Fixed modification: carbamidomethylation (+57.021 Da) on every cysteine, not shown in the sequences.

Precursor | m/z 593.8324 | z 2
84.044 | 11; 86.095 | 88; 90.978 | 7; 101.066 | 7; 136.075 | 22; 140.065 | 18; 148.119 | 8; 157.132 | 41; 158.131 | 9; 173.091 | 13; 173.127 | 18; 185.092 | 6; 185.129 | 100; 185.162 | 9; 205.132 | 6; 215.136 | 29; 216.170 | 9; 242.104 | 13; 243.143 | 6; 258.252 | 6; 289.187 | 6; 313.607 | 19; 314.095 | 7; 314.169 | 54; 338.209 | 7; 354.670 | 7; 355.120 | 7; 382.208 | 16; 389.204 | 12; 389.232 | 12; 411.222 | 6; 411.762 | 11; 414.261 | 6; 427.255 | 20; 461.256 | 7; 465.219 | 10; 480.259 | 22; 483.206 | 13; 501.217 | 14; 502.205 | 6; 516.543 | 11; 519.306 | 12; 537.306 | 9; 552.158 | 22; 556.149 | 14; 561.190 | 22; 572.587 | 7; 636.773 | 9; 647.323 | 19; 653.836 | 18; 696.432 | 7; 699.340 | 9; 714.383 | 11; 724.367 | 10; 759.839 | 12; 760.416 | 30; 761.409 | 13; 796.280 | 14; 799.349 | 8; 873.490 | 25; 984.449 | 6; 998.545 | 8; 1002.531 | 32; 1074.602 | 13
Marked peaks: imm(E-H2O) (84.044), imm(L/I) (86.095), a(2)+ (157.132), b(2)+ (185.129), b(3)+ (314.169), b(4)+ (427.255), internal LEEE (501.217), y(5)+ (647.323), y(6)+ (760.416), y(7)+ (873.490), y(8)+ (1002.531)
Leading candidate: LAELLEEELK
Estimated confidence: probable
Mods: none; Chemical formula: C53H91N11O19; Calculated monoisotopic mass: 1185.6493 Da; Matched intensity: 42%; Cleavages seen: 4 of 9; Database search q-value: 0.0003; Protein: Uncharacterized protein (L484_013084, W9RQ59); Measured neutral mass: 1185.650 Da; Residues the ladder does not order: L1-A2, E6-K10

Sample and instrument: This one is from Morus alba. The sample: material: suspension culture cells; extract: total protein, phenol extraction, tryptic digest; treatment: control (unelicited); time: 72 h. Enzyme used for proteolysis: trypsin. Measured on 6550 iFunnel Q-TOF LC/MS (CID).